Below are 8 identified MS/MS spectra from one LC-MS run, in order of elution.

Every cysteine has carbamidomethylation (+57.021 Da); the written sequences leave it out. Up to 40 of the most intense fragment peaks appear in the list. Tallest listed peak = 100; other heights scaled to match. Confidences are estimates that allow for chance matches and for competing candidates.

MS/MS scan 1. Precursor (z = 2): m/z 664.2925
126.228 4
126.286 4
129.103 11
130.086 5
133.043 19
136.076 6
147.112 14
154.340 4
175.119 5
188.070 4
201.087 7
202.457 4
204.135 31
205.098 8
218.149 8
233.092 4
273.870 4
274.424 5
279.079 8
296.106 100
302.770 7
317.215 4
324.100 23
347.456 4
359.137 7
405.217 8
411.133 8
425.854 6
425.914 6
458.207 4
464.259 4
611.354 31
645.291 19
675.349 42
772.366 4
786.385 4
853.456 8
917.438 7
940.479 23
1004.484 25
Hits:
- CYSNQPNM[Oxidation]VAK (prob. 99%)
PTMs: oxidation on M8
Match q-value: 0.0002
Protein match: Protein Obscurin (Obsc, A8DYP0)
Observed mass: 1326.570 Da
Stretches of unproven order: C1-Y2, N4-Q5, P6-N7
Fragment ions:
  129.10 y1-H2O
  130.09 y1-NH3
  133.04 a1
  136.08 Y immonium
  147.11 y1
  218.15 y2
  296.11 a2
  317.22 y3
  324.10 b2
  359.14 int(PNM[Oxidation])
  411.13 b3
  458.21 int(PNM[Oxidation]V)
  464.26 y4
  611.35 y6-CH4SO
  675.35 y6
  786.39 y7-NH3
  853.46 y8-CH4SO
  917.44 y8
  940.48 y9-CH4SO
  1004.48 y9

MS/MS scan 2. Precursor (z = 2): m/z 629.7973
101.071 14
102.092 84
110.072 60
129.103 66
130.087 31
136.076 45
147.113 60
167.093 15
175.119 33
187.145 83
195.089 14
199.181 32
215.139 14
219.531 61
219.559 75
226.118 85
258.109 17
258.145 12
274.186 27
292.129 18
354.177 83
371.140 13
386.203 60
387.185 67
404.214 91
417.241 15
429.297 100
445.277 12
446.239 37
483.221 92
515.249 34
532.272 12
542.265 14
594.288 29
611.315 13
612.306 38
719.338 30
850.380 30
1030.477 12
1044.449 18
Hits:
- TIGHMWEQEK (prob. 99%)
PTMs: none
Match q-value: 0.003
Protein match: 5-demethoxyubiquinone hydroxylase, mitochondrial (Coq7, Q9W3W4)
Observed mass: 1257.580 Da
Stretches of unproven order: T1-I2, G3-H4, W6-E7, Q8-E9
Fragment ions:
  101.07 Q immonium
  110.07 H immonium
  129.10 y1-H2O
  130.09 y1-NH3
  147.11 y1
  167.09 int(GH-CO)
  187.15 a2
  195.09 int(GH)
  215.14 b2
  258.11 int(EQ)
  258.15 y2-H2O
  386.20 y3-H2O
  387.19 y3-NH3
  404.21 y3
  483.22 b8-H2O(2+)
  515.25 y4-H2O
  719.34 y5
  850.38 y6
  1044.45 y8

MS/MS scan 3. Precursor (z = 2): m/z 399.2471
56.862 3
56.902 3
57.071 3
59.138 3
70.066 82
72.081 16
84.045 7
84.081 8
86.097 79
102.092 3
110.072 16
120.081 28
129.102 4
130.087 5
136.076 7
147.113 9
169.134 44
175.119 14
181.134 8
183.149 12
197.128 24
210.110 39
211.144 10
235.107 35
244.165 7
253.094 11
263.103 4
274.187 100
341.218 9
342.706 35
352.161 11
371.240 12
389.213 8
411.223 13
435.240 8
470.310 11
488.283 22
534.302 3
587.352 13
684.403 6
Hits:
- LPVVDVR (prob. 99%)
PTMs: none
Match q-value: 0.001
Protein match: Large ribosomal subunit protein uL23m (mRpL23, Q9W021)
Observed mass: 796.480 Da
Stretches of unproven order: none
Fragment ions:
  70.07 P immonium
  72.08 V immonium
  86.10 L/I immonium
  169.13 int(PV-CO)
  175.12 y1
  183.15 a2
  197.13 int(PV)
  211.14 b2
  274.19 y2
  342.71 y6(2+)
  389.21 y3
  411.22 int(PVVD)
  488.28 y4
  587.35 y5
  684.40 y6

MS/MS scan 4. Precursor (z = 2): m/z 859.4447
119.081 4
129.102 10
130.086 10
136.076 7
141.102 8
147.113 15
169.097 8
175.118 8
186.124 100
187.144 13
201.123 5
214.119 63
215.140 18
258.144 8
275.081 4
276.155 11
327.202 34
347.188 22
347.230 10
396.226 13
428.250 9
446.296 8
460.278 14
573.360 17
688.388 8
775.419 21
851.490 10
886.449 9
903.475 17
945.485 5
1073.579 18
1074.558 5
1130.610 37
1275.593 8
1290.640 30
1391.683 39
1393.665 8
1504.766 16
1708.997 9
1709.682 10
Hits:
- NVLTCGGLQSDLLAEK (prob. 99%)
PTMs: only the fixed ones
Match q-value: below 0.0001
Protein match: L-2-hydroxyglutarate dehydrogenase, mitochondrial (L2HGDH, Q9VJ28)
Observed mass: 1716.875 Da
Stretches of unproven order: N1-V2, G7-L8
Fragment ions:
  129.10 y1-H2O
  130.09 y1-NH3
  147.11 y1
  186.12 a2
  187.14 int(LT-CO)
  214.12 b2
  215.14 int(LT)
  258.14 y2-H2O
  275.08 int(CGG)
  276.16 y2
  327.20 b3
  347.19 y3
  428.25 b4
  460.28 y4
  573.36 y5
  688.39 y6
  775.42 y7
  886.45 y8-NH3
  903.48 y8
  1073.58 y10
  1130.61 y11
  1290.64 y12
  1391.68 y13
  1504.77 y14

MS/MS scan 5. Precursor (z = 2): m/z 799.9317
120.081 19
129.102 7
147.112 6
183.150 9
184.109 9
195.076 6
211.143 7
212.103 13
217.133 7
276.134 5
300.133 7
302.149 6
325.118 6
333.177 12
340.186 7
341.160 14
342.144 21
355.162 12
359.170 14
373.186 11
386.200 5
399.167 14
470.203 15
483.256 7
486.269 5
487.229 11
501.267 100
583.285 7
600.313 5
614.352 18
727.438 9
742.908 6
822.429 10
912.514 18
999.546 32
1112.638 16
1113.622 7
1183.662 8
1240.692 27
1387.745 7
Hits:
- NPFGALSGQILPAGEK (prob. 90%)
PTMs: none
Observed mass: 1597.849 Da
Stretches of unproven order: G8-Q9, P12-A13, G14-E15
Fragment ions:
  120.08 F immonium
  129.10 y1-H2O
  147.11 y1
  183.15 int(LP-CO)
  184.11 a2
  195.08 b2-NH3
  211.14 int(LP)
  212.10 b2
  276.13 int(FGA)
  302.15 int(PFG)
  333.18 y3
  341.16 b3-H2O
  342.14 b3-NH3
  355.16 int(PAGE)
  359.17 b3
  373.19 int(PFGA)
  386.20 y4-H2O
  399.17 b4-NH3
  470.20 b5-NH3
  483.26 y5-H2O
  486.27 int(PFGAL)
  487.23 b5
  501.27 y5
  583.29 b6-NH3
  600.31 b6
  614.35 y6
  727.44 y7
  742.91 y15(2+)
  912.51 y9
  999.55 y10
  1112.64 y11
  1183.66 y12
  1240.69 y13
  1387.75 y14

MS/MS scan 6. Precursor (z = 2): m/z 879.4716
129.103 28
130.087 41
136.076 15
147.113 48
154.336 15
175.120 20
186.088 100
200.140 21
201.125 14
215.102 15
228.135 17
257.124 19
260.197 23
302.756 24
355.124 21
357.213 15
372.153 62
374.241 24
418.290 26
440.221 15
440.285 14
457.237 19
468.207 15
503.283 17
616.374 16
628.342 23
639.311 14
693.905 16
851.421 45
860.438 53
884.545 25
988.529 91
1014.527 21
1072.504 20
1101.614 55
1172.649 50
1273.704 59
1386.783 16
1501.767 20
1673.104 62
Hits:
- ANADLTAIKDELENLK (prob. 99%)
PTMs: none
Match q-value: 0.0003
Protein match: Laminin subunit gamma-1 (LanB2, P15215)
Observed mass: 1756.929 Da
Stretches of unproven order: A1-N2, D10-E11
Fragment ions:
  129.10 y1-H2O
  130.09 y1-NH3
  147.11 y1
  186.09 b2
  200.14 int(NL-CO)
  228.14 int(NL)
  257.12 b3
  260.20 y2
  355.12 b4-NH3
  357.21 y3-NH3
  372.15 b4
  374.24 y3
  468.21 b5-NH3
  503.28 y4
  616.37 y5
  639.31 b7-H2O
  693.91 y12(2+)
  860.44 y7
  988.53 y8
  1101.61 y9
  1172.65 y10
  1273.70 y11
  1386.78 y12

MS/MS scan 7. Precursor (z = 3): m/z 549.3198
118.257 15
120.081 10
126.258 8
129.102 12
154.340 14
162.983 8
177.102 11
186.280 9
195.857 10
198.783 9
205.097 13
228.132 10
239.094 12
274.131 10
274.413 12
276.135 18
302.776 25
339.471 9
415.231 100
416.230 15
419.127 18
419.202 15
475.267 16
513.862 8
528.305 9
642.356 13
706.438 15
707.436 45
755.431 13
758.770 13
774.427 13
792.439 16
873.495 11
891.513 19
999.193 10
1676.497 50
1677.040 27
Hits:
- ELLHWLVINIPGNK (prob. 90%)
PTMs: none
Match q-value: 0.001
Protein match: LP12095p (Pebp1, Q9VD01)
Observed mass: 1644.938 Da
Stretches of unproven order: E1-L6, P11-K14
Fragment ions:
  129.10 y1-H2O
  415.23 y4
  475.27 b4-H2O
  528.31 y5
  642.36 y6
  755.43 y7
  774.43 b6-H2O
  792.44 b6
  873.50 b7-H2O
  891.51 b7

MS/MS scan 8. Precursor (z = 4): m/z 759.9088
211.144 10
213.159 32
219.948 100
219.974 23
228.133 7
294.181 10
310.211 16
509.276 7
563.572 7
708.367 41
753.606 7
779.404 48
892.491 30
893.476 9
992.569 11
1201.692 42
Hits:
- VLVAENAAFNGFTAESLTPLVLAAQSQFK (prob. 90%)
PTMs: none
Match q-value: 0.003
Protein match: LD07532p (wal, Q7KLW5)
Observed mass: 3035.606 Da
Stretches of unproven order: V1-L2, V3-T18, P19-V21, A24-Q25, S26-Q27, F28-K29
Fragment ions:
  211.14 int(PL)
  213.16 b2
  294.18 y2
  310.21 int(PLV)
  509.28 y4
  708.37 y6
  779.40 y7
  892.49 y8
  1201.69 y11

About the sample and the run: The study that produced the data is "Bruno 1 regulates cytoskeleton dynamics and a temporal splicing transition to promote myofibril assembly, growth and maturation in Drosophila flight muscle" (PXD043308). Biological source: Drosophila melanogaster. The study examines how the CELF family RNA-binding protein Bruno 1 (Bru1) controls myofibril assembly, growth and maturation and a developmental splicing transition in Drosophila indirect flight muscle. Whole-proteome label-free mass spectrometry compared control (w1118) and bru1 mutant (bru1M2) flight muscle at 72 h after puparium formation and in 1-day adults, with 4 biological replicates per genotype, alongside mRNA-Seq. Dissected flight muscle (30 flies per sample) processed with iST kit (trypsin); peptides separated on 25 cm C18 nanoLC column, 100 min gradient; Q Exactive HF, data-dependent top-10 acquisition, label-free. Sample details: material: flight muscle. Digestion enzyme: trypsin. The instrument in this experiment was Q Exactive HF; ions were fragmented by HCD.